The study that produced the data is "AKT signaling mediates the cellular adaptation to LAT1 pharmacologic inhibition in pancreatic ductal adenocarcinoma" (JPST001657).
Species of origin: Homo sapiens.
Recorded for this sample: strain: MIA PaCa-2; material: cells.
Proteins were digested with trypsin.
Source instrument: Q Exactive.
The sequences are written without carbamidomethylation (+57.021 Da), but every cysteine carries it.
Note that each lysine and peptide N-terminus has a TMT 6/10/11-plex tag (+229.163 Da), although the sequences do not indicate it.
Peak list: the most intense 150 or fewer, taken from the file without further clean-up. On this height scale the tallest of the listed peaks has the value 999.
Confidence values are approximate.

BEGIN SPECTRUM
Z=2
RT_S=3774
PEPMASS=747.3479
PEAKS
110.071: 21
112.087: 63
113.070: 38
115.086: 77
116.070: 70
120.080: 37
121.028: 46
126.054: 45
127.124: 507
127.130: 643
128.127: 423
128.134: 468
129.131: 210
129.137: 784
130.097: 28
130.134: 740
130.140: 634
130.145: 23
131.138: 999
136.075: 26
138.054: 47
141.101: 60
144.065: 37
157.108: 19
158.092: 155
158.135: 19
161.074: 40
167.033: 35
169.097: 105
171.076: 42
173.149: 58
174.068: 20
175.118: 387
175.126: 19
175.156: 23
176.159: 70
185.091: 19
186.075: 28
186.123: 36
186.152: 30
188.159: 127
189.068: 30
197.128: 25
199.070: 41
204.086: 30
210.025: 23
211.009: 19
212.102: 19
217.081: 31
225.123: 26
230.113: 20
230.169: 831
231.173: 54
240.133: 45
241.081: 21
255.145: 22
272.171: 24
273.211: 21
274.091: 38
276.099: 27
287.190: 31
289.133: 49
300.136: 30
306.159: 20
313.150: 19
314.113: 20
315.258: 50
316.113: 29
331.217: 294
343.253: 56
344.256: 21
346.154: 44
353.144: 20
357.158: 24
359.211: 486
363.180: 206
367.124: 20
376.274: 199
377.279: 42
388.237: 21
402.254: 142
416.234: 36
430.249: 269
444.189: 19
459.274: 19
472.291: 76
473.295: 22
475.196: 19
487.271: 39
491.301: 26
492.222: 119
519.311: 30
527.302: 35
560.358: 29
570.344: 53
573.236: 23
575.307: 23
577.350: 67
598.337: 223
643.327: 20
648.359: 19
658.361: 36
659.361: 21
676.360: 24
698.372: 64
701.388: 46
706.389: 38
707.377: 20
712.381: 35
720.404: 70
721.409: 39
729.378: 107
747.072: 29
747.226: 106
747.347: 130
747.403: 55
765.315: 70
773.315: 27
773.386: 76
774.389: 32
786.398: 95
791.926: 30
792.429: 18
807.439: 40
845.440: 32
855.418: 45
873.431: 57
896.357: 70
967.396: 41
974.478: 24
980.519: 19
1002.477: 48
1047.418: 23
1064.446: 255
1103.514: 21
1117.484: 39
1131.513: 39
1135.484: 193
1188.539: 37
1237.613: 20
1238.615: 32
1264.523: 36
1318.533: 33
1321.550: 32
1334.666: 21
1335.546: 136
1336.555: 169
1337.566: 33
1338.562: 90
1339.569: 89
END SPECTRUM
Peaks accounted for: y1 = 175.118; y2 = 306.159; y3 = 363.180; y4 = 492.222; y7 = 765.315; y8 = 896.357; y9 = 967.396; y10 = 1064.446; y11 = 1135.484; b1 = 359.211; b2 = 430.249; b3 = 527.302; b4 = 598.337; b5 = 729.378; b6 = 786.398; b7 = 873.431; b8 = 1002.477; b9 = 1131.513; b10 = 1188.539; y1-18 = 157.108; y1-17 = 158.092; y2-17 = 289.133; y3-17 = 346.154; y4-17 = 475.196; y10-17 = 1047.418; b7-18 = 855.418; a1 = 331.217; a2 = 402.254; a4 = 570.344; a5 = 701.388; a7 = 845.440; a8 = 974.478; a9 = 1103.514; precursor^2 = 747.347; internal-AP-28 = 141.101; internal-MG-28 = 161.074; internal-AP = 169.097; internal-MG = 189.068; internal-SE-18 = 199.070; internal-SE = 217.081; internal-APA = 240.133; internal-MGS = 276.099; internal-PAM = 300.136; internal-EEG = 316.113; internal-PAMG = 357.158; internal-PAMGS = 444.189; internal-PAMGSE = 573.236; imm R-17 = 112.087; whole tag = 230.169; tag reporter = 127.124; tag reporter = 127.130; tag reporter = 128.127; tag reporter = 128.134; tag reporter = 129.131; tag reporter = 129.137; tag reporter = 130.134; tag reporter = 130.140; tag reporter = 130.145; tag reporter = 131.138; whole tag iso1 = 231.173
Best match: EAPAMGSEEGMR
Conf.: confident, 99%
Mods: only the fixed ones | Calculated monoisotopic mass: 1492.6853 Da | Precursor mass error: -2.7 ppm | Backbone bonds with an ion: 11 of 11 | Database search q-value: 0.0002 | Source protein: Mitotic deacetylase-associated SANT domain protein (MIDEAS, Q6PJG2) | Residues: 424-435 | Organism: Homo sapiens | Neutral mass: 1492.681 Da | Order not fixed by the main ion series: none